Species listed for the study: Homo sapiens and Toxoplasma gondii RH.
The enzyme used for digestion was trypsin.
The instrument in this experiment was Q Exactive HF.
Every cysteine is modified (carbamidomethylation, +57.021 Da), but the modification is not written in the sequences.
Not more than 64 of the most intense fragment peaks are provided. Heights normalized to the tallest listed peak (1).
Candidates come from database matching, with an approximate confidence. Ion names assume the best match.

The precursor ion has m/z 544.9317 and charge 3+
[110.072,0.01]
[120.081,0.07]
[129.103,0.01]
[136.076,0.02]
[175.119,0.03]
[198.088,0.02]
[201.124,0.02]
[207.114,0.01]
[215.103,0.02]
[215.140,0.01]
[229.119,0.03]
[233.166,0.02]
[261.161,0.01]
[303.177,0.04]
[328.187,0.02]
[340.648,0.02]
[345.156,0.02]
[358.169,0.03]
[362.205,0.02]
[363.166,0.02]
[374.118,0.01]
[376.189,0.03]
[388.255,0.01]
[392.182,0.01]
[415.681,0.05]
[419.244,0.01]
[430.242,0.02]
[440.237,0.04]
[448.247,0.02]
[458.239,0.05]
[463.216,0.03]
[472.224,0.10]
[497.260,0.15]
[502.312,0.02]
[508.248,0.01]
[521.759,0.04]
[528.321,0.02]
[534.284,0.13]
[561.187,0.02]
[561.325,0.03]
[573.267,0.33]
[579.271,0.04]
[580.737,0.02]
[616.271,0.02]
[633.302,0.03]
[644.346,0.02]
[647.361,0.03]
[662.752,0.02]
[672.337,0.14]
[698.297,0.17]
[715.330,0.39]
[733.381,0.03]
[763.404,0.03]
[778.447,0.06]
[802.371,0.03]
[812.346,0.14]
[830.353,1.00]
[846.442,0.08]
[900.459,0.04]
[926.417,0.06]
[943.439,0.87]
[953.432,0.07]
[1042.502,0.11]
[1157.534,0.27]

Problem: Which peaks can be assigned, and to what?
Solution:
| m/z | ion |
|---|---|
| 175.119 | y1 +R |
| 303.177 | y2 +Q |
| 440.237 | y3 +H |
| 497.260 | y4 +G |
| 715.330 | y5 +W[Dioxidation] |
| 358.169 | y5++ |
| 830.353 | y6 +D |
| 415.681 | y6++ |
| 943.439 | y7 +L |
| 472.224 | y7++ |
| 1042.502 | y8 +V |
| 521.759 | y8++ |
| 1157.534 | y9 +D |
| 579.271 | y9++ |
| 363.166 | b3 +QSF |
| 698.297 | y5-NH3 |
| 812.346 | y6-H2O |
| 926.417 | y7-NH3 |
| 463.216 | y7-H2O++ |
| 198.088 | b2-H2O |
| 345.156 | b3-H2O |
| 458.239 | b4-H2O |
| 573.267 | b5-H2O |
| 672.337 | b6-H2O |
| 201.124 | int LD-CO |
| 215.103 | int DV |
| 229.119 | int LD |
| 233.166 | int FL-CO |
| 261.161 | int FL |
| 328.187 | int LDV |
| 376.189 | int FLD |
| 110.072 | imm. H |
| 120.081 | imm. F |

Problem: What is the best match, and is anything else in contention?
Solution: QSFLDVLDW[Dioxidation]GHQR (fairly confident)